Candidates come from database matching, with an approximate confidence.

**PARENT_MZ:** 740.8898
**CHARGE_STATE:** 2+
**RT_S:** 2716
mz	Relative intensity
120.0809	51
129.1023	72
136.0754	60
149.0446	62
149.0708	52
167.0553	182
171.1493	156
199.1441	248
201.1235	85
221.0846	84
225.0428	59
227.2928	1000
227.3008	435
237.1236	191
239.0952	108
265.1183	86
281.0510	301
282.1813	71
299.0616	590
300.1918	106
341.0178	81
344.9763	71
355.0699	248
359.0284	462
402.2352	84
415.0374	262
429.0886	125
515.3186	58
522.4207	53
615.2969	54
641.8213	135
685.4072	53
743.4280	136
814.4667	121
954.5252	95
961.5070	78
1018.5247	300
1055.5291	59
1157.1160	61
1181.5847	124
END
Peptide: VVTYGM(+15.99)AN(+0.98)LLTGPK
Confidence in the match: good
Other candidates: n/a
Theoretical neutral mass: 1479.7643 Da | Explained intensity: 28% | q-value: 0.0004 | Protein: Synaptic vesicle membrane protein VAT-1 homolog (VAT1, Q99536) | Protein's organism: Homo sapiens | Measured neutral mass: 1479.765 Da | Order not shown by the fragments: N8-L9, T11-K14
Peak identities: 1018.52 -> y10; 199.14 -> b2; 171.15 -> a2; 743.43 -> y7; 641.82 -> y12(2+); 1181.58 -> y11; 814.47 -> y8; 300.19 -> b3; 954.53 -> y10-CH4SO; 402.24 -> y4; 961.51 -> y9; 129.10 -> y1-H2O; 282.18 -> b3-H2O; 136.08 -> Imm-Y; 515.32 -> y5

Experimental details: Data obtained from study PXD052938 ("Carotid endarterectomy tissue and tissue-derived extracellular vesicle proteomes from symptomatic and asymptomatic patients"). Biological source: Homo sapiens. Digestion: trypsin. Data were collected with HCD fragmentation on Orbitrap Exploris 480.